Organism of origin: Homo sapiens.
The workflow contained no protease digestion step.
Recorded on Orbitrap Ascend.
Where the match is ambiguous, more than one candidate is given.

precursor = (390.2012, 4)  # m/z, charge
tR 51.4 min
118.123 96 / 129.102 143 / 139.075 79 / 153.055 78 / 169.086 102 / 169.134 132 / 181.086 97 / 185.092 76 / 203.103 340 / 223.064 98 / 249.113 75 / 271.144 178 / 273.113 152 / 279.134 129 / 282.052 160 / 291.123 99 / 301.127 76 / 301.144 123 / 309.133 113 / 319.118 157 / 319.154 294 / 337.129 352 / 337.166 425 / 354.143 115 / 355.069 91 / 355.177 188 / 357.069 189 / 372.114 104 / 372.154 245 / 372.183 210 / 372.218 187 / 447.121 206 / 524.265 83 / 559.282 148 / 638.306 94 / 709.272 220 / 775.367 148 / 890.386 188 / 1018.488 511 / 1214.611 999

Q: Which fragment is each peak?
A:
  524.265 y3
  638.306 y4
  775.367 y5
  890.386 y6
  1018.488 y7
  559.282 y8^2
  1214.611 y9

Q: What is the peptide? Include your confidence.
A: LTEPVKDHNWRY - 99%

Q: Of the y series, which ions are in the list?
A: y3, y4, y5, y6, y7, y8 and y9.

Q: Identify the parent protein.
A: Tripartite motif-containing protein 16 (TRIM16, O95361), residues 119 to 130.